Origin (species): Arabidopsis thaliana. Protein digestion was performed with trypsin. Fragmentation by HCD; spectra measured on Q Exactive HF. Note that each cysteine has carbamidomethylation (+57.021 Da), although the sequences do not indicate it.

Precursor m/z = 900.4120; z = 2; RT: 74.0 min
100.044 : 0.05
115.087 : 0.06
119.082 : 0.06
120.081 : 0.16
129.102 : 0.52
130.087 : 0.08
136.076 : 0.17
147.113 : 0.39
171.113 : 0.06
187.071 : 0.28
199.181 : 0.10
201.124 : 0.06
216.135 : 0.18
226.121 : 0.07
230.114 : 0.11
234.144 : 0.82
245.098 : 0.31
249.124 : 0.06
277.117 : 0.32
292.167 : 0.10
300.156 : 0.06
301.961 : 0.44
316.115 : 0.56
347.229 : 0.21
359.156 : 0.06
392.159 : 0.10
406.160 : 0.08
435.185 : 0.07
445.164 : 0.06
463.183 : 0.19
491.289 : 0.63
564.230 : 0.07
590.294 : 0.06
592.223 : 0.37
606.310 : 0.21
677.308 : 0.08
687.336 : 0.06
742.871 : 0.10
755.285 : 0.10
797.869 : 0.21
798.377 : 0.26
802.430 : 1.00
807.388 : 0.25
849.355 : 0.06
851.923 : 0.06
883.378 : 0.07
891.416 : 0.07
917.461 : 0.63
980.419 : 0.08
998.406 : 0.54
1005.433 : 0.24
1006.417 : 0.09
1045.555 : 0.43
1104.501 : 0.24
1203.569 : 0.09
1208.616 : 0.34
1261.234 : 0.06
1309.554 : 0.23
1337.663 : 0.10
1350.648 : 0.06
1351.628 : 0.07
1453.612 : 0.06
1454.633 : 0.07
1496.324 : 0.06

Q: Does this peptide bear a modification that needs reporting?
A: No, nothing to report.

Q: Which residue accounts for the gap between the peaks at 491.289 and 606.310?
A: Gap: 115.021 | Match: aspartate (D) | Residue mass: 115.027

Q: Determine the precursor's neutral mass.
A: Neutral mass = 2 × (m/z − 1.00728) = 1798.809 Da.

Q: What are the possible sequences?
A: ADEFEYKDPVDGSISK (prob. 90%)

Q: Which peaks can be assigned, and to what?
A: y8 = 802.430, y2 = 234.144, y9 = 917.461, y5 = 491.289, b3 = 316.115, b8 = 998.406, y1-H2O = 129.102, y10 = 1045.555, y1 = 147.113, b5 = 592.223, y11 = 1208.616, internal EF = 277.117, b2 = 187.071, y14-H2O²⁺ = 798.377, y14²⁺ = 807.388, b11 = 1309.554, y3 = 347.229, y6 = 606.310, b4 = 463.183, y2-H2O = 216.135, imm Y = 136.076, imm F = 120.081, b6 = 755.285, y12 = 1337.663, y13²⁺ = 742.871, internal YK = 292.167, y1-NH3 = 130.087, internal EFE = 406.160, a4 = 435.185, prec-H2O²⁺ = 891.416, a5 = 564.230, b7 = 883.378, internal SI = 201.124, internal EF-CO = 249.124, b13 = 1453.612, internal VDGS = 359.156

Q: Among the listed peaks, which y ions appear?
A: y1, y2, y3, y5, y6, y8, y9, y10, y11, y12, y13 and y14.